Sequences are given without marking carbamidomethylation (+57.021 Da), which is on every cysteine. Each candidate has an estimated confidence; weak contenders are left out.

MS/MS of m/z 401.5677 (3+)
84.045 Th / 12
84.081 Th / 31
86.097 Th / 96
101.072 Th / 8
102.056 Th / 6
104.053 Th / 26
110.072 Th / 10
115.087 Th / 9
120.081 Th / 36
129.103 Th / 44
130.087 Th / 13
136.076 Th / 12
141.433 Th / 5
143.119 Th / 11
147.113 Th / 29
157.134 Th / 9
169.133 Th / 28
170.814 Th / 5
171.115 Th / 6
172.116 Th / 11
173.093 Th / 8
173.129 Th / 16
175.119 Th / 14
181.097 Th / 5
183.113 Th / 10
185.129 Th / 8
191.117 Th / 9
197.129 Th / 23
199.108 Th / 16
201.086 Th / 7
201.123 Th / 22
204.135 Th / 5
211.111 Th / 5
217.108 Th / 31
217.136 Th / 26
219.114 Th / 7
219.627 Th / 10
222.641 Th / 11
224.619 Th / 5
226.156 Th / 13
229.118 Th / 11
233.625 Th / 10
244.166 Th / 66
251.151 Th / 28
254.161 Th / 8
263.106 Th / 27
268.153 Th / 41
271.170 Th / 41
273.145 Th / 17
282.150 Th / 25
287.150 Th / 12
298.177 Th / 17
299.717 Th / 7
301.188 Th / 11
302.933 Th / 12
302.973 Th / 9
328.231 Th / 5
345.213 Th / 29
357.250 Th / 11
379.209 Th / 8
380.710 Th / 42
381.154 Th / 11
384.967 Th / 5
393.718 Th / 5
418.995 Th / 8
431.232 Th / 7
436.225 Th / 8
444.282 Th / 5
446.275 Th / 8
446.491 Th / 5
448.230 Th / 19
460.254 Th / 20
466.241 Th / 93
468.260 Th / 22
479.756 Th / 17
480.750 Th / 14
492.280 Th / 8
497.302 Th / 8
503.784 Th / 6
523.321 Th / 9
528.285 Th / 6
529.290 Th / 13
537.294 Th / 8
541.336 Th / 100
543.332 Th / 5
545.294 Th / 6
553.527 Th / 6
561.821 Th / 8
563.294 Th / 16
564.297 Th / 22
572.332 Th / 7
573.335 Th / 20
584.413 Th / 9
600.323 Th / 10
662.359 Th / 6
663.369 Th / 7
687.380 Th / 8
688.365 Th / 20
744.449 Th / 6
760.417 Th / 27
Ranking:
1) LHQSPVPVTPK: 99%
Modifications: none
Chemical formula: C55H91N15O15
Theoretical neutral mass: 1201.6819 Da
Mass error: -0.5 ppm
Backbone bonds with an ion: 9 of 10
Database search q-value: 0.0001
Species: Homo sapiens
Order taken from the database: L1-H2
Interpreted peaks: 84.045 is imm. Q-NH3, 84.081 is imm. K-NH3, 86.097 is imm. L/I, 101.072 is imm. Q, 110.072 is imm. H, 129.103 is y1-H2O, 130.087 is y1-NH3, 147.113 is y1, 222.641 is y4²⁺, 224.619 is b4-H2O²⁺, 226.156 is y2-H2O, 233.625 is b4²⁺, 244.166 is y2, 251.151 is b2, 271.170 is y5²⁺, 273.145 is b5-H2O²⁺, 282.150 is b5²⁺, 298.177 is int PVT, 345.213 is y3, 379.209 is b3, 444.282 is y4, 448.230 is b4-H2O, 466.241 is b4, 468.260 is y9-NH3²⁺, 523.321 is y5-H2O, 541.336 is y5, 563.294 is b5, 662.359 is b6

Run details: Sample from Homo sapiens. Sample conditions: strain: HEK293; material: cells; extract: FLAG immunoprecipitation. Digested with trypsin. Fragment spectra were generated by HCD and measured on Q Exactive HF.